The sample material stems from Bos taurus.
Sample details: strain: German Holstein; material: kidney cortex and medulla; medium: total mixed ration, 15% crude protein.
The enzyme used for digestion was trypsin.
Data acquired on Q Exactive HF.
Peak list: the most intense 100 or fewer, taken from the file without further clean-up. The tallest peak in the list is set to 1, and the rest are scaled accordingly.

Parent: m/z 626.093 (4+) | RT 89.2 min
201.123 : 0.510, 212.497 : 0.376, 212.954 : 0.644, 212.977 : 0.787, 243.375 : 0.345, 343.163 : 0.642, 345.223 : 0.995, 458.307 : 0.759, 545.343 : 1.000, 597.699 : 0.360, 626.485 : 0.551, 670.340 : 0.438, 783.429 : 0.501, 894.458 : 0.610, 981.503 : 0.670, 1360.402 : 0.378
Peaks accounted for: y3 +IGR at 345.223 | y4 +I at 458.307 | y5 +S at 545.343 | y8 +GEY at 894.458 | y9 +S at 981.503 | b4 at 343.163 | b7 +IVD at 670.340 | b8 +I at 783.429 | internal IS at 201.123
Leading candidate: N(+0.98)GVAIVDIVDPLISLSGEYSIIGR
Estimated confidence: highly likely, 85%
Explained intensity: 64% | Measured neutral mass: 2500.343 Da | Residues whose order the peaks leave open: N1-A4, I5-D7, V9-L15, G17-Y19, I22-R24